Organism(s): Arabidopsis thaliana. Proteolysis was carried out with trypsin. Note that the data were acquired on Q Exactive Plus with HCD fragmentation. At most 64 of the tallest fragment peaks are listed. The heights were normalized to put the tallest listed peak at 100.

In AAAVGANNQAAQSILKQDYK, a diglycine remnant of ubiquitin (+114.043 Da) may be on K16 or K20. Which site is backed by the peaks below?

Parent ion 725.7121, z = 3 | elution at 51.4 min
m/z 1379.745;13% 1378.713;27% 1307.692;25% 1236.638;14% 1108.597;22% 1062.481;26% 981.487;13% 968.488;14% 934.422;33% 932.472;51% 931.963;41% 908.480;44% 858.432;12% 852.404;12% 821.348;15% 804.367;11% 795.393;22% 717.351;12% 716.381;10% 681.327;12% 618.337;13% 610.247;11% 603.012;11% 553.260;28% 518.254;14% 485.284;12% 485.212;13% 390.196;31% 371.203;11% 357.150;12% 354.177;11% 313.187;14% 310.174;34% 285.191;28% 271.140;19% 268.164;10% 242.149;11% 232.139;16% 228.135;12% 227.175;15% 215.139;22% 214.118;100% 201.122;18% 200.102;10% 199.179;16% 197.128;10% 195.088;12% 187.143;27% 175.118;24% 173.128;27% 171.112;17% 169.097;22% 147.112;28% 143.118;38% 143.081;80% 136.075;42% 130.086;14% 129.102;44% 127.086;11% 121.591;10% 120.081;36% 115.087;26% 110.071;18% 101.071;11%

It is K16, and not K20, that fits y1+ at 147.112, y2+ at 310.174 and y4+ at 553.260. The site turns out to be K16: AAAVGANNQAAQSILK[GG]QDYK.

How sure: 99%
Fragment matches: b3+ at 214.118, b2+ at 143.081, y16++ iso1 at 932.472, y1-H2O+ at 129.102, y6+ at 908.480, Y immonium at 136.075, y16++ at 931.963, internal AV-CO at 143.118, y2+ at 310.174, y1+ at 147.112, y4+ at 553.260, a4+ at 285.191, internal SI-CO at 173.128, y11+ at 1378.713, a2+ at 115.087, y10+ at 1307.692, y5+ at 795.393, y8+ at 1108.597, internal QAA at 271.140, internal SI at 201.122, internal AV at 171.112, internal IL-CO at 199.179, internal IL at 227.175, y1-NH3+ at 130.086, b4+ at 313.187, y9+ at 1236.638, y17++ at 981.487, internal NNQ at 357.150, internal AVG at 228.135, Q immonium at 101.071, internal AAV at 242.149, internal K[GG]Q at 371.203, internal QA at 200.102